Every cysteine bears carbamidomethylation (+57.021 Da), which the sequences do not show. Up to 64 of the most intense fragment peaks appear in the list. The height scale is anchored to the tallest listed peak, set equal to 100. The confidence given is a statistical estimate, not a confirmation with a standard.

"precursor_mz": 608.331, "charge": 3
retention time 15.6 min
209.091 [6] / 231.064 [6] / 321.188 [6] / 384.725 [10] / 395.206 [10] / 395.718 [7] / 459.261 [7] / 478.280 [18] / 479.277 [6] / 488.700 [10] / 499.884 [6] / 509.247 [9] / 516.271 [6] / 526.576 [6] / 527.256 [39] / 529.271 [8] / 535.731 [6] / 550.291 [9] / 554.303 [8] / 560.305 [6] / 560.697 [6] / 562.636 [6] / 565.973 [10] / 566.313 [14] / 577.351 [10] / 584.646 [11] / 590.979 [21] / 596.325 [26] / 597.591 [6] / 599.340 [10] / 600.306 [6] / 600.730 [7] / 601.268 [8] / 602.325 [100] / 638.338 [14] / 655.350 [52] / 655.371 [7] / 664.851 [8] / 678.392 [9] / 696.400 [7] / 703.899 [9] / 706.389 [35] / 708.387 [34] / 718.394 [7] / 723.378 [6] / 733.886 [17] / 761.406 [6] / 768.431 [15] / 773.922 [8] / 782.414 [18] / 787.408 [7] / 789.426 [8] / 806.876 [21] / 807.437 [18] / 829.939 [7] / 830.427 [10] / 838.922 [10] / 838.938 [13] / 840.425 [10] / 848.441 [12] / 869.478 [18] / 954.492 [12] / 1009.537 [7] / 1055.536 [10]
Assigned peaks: no ion series assigned
ID: none found

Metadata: The sample analysed here came from Adineta vaga. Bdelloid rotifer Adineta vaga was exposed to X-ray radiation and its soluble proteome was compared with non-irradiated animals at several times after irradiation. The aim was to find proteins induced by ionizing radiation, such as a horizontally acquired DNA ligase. Proteolytic enzyme: trypsin. Instrument | timsTOF Pro.